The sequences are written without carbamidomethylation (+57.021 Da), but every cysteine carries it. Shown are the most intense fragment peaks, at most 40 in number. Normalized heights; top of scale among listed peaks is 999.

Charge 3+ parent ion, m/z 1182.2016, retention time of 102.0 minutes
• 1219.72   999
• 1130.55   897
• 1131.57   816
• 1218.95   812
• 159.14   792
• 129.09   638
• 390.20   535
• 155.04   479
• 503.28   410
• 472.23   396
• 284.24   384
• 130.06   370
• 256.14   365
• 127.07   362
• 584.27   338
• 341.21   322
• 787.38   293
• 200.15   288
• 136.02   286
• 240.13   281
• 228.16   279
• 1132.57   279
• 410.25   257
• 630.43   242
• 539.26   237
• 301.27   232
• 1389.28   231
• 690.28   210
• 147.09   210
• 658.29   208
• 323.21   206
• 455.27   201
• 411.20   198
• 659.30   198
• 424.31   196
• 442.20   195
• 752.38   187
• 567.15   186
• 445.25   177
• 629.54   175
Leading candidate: GPWNEGQGPWPGGMEWEYVEKPESQWLGGEK, probability 0.90
Modified residues: none | Share of listed intensity explained: 50% | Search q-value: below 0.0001 | Protein match: Catalase (MSMEI_6052, I7FUD1) | Residues: 236-266 | Species: Mycolicibacterium smegmatis | Precursor neutral mass: 3543.583 Da | Residues whose order the peaks leave open: G1-P2, G6-W10, P11-K21, P22-W26, G28-E30
Peak annotations: y10 (1130.55), y21²⁺ (1218.95), Imm-W (159.14), y1-H2O (129.09), y4 (390.20), b2 (155.04), y5 (503.28), a2 (127.07), b5 (584.27), b3 (341.21), Imm-Y (136.02), b4²⁺ (228.16), y1 (147.09), b3-H2O (323.21), b4 (455.27), b7-NH3 (752.38), b5-NH3 (567.15)

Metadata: Sample species: Mycolicibacterium smegmatis. Recorded for this sample: material: whole cells; medium: Middlebrook 7H9; time: mid-exponential phase (OD600 0.8); genotype: nagA deletion mutant. Digestion of the proteins employed trypsin. Acquisition instrument: Orbitrap Fusion. Expect fragment mass errors of up to 0.5 m/z.